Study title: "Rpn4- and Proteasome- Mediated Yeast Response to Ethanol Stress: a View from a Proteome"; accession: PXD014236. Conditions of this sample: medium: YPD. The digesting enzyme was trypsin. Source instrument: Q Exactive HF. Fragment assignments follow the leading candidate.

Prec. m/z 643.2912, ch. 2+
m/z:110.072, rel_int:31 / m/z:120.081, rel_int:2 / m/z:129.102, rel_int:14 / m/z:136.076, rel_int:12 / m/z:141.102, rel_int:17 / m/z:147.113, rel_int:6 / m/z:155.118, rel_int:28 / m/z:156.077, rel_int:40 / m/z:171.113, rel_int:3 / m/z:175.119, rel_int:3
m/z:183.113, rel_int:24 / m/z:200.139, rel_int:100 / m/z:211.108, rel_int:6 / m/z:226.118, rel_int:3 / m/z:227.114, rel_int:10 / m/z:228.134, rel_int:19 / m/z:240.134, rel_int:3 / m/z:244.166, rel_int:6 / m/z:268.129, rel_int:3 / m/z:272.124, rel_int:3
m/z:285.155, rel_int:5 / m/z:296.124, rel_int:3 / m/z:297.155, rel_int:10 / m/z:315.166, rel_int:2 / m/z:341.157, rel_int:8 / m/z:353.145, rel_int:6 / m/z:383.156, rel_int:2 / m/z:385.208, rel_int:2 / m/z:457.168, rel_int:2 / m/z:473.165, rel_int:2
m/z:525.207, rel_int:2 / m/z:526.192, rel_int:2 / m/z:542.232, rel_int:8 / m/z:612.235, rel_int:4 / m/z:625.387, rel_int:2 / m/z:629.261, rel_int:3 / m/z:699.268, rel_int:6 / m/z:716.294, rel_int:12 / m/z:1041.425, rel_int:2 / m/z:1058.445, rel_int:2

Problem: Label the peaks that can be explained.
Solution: a2 = 200.139 | y1 = 156.077 | immonium H = 110.072 | b2 = 228.134 | y7 = 716.294 | y2 = 227.114 | y5 = 542.232 | y3 = 341.157 | b2-NH3 = 211.108 | y7-NH3 = 699.268 | b3 = 285.155 | y6-NH3 = 612.235 | y6 = 629.261 | b3-NH3 = 268.129 | internal IG = 171.113 | y11 = 1058.445 | y11-NH3 = 1041.425 | b4-NH3 = 383.156 | y5-NH3 = 525.207

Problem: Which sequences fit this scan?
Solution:
1) NIGDGLSSSNNAH - confident, 99%

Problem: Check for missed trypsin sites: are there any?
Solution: None present.

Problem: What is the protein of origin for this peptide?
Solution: V-type proton ATPase subunit H (VMA13, P41807), residues 55 to 67.

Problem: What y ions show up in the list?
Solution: y1, y2, y3, y5, y6, y7 and y11.